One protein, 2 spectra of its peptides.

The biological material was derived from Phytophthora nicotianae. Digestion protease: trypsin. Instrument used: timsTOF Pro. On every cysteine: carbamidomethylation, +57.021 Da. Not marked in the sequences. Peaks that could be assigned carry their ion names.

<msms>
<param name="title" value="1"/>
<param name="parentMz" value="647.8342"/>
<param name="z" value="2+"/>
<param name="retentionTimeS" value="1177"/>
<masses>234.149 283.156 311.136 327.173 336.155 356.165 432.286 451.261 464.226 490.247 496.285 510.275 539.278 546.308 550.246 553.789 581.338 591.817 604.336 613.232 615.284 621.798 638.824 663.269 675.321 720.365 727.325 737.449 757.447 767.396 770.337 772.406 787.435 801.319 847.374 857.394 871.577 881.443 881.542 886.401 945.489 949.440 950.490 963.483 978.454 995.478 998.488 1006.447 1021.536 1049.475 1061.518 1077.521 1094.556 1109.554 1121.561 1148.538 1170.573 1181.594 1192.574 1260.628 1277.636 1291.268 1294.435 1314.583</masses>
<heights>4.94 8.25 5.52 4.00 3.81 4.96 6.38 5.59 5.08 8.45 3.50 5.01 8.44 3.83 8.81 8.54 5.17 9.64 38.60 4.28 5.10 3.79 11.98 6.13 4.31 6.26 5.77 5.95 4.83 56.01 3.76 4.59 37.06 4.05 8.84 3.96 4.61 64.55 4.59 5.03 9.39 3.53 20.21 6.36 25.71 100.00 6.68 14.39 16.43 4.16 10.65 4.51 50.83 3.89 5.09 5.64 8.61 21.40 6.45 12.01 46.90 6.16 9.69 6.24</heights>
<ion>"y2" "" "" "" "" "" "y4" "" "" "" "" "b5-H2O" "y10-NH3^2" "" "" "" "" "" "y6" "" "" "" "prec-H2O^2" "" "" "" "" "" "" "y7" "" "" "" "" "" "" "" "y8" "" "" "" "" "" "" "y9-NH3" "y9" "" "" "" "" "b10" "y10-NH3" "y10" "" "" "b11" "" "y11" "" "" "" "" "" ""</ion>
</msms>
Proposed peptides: {"ISVNNYGDVVSK": "99%"}

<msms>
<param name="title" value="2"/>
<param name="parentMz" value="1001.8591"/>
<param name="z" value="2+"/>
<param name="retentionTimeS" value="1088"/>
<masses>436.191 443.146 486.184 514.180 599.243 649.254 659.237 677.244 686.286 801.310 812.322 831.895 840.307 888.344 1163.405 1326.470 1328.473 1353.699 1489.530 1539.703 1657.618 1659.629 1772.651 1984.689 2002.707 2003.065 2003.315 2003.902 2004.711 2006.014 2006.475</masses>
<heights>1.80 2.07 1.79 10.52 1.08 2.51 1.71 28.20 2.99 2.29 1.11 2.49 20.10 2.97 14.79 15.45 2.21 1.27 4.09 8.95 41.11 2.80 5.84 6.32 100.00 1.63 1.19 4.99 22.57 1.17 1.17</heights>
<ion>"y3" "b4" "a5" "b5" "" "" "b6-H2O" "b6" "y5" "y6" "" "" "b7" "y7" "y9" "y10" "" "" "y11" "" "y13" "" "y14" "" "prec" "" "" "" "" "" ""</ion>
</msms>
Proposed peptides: {"DDDPAYYCDSDSYCEK": "99%"}

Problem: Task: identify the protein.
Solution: Tenascin-X (AM587_10013339, W2J8M9).

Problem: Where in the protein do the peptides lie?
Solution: DDDPAYYCDSDSYCEK (21-36), ISVNNYGDVVSK (44-55).

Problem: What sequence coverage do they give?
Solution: 7%, that is 28 of 407 residues.